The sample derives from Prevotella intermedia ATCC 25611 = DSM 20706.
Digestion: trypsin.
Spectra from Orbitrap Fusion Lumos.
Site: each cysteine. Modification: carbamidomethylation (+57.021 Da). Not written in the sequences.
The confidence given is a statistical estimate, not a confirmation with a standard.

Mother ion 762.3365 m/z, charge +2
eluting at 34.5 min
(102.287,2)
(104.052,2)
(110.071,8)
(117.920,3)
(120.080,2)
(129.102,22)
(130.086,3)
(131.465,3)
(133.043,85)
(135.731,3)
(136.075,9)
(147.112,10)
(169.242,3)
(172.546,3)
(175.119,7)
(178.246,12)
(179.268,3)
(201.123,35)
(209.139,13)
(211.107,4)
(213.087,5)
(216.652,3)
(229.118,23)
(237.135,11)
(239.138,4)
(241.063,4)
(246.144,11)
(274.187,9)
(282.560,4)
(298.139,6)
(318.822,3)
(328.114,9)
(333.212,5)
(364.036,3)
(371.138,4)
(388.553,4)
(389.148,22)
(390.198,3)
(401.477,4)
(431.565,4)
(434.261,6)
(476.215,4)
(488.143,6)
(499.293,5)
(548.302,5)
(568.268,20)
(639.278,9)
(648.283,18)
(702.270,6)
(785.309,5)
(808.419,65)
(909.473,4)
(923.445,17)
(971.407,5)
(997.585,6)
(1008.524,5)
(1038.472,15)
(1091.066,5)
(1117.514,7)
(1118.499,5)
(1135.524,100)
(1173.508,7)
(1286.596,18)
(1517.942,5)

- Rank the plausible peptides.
  1. DLCPDDPYNTSVK (0.99)

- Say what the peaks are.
  129.102 = y1-H2O | 130.086 = y1-NH3 | 133.043 = imm C(cam) | 136.075 = imm Y | 147.112 = y1 | 201.123 = a2 | 211.107 = b2-H2O | 213.087 = internal PD | 229.118 = b2 | 328.114 = internal PDD | 333.212 = y3 | 371.138 = b3-H2O | 389.148 = b3 | 434.261 = y4 | 476.215 = internal PYNT | 488.143 = internal CPDD | 548.302 = y5 | 568.268 = y10²⁺ | 639.278 = y11-H2O²⁺ | 648.283 = y11²⁺ | 702.270 = internal PDDPYN | 808.419 = y7 | 923.445 = y8 | 1038.472 = y9 | 1117.514 = y10-H2O | 1118.499 = y10-NH3 | 1135.524 = y10

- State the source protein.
  Trypsin (CTM58_04345, A0A2M8TTV5), residues 157 to 169 (not unique: other genes encoding it, 13).